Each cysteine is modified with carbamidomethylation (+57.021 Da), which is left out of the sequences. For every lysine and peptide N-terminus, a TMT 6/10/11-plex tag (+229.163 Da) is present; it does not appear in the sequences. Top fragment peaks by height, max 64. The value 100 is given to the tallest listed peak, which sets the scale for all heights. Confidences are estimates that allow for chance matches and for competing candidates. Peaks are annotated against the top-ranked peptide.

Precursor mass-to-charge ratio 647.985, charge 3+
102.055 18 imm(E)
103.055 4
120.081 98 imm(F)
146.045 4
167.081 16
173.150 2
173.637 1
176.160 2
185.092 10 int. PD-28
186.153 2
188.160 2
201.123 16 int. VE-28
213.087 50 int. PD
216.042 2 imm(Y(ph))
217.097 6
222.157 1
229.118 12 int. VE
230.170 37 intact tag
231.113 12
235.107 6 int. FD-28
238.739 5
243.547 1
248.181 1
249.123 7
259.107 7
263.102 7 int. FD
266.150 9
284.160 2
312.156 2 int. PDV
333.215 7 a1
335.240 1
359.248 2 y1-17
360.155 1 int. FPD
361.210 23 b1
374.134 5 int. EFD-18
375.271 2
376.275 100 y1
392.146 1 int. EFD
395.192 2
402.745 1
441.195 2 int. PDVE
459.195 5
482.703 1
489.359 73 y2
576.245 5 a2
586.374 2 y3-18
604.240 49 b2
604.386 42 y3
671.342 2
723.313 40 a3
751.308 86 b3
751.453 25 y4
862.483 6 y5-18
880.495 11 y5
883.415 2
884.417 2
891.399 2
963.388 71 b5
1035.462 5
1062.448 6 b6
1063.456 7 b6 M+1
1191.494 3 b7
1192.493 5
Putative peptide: MY[Phospho]FPDVEFDIK (very strong, 99%)
Modified residues: phosphorylation on Y2
Protein: Neuroblast differentiation-associated protein AHNAK (AHNAK, Q09666)
Location: 5088-5098
Precursor neutral mass: 1940.933 Da
Residues the ladder does not order: P4-D5

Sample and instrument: Sample origin: Homo sapiens. Recorded for this sample: material: epithelial cells; health: HER2-positive breast cancer; extract: phosphotyrosine immunoprecipitation and IMAC phosphopeptide enrichment. Proteins were digested with trypsin. MS instrument: Q Exactive | fragmentation: HCD.